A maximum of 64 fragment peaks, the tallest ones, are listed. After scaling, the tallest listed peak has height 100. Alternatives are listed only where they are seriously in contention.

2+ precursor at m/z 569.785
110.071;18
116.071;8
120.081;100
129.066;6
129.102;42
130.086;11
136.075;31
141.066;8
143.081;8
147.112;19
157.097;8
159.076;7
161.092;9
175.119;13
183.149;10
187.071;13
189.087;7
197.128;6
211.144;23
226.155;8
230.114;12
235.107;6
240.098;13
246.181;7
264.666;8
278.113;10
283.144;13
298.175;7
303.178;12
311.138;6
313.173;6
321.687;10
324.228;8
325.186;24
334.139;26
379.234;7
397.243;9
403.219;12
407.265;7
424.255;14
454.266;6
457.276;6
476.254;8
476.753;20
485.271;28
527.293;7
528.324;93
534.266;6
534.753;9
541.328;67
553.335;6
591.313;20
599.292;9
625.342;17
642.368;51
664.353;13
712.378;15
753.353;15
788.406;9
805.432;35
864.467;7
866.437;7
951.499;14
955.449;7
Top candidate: ADFYNPKAGR (very high)
PTMs: none | Formula: C51H75N15O15 | Calculated mass: 1137.5567 Da | Bond coverage: 7 of 9
Explained peaks: 120.081 immonium F, 528.324 y5, 642.368 y6, 805.432 y7, 136.075 immonium Y, 334.139 b3, 476.753 y8(2+), 625.342 y6-NH3, 187.071 b2, 175.119 y1, 283.144 int FY-CO, 403.219 y7(2+), 303.178 y3, 278.113 int YN, 321.687 y6(2+), 788.406 y7-NH3, 264.666 y5(2+), 226.155 int PK, 159.076 a2, 311.138 int FY, 534.266 y9(2+), 129.066 int AG, 313.173 y6-NH3(2+)

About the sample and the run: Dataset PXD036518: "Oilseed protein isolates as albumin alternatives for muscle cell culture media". Conditions of this sample: organism: Glycine max; material: soybean protein isolate; extract: alkaline extraction, acid precipitation, soluble at pH 7.2, ultrafiltration 3 kDa. The digestion used trypsin. Setup: Orbitrap Exploris 480, HCD.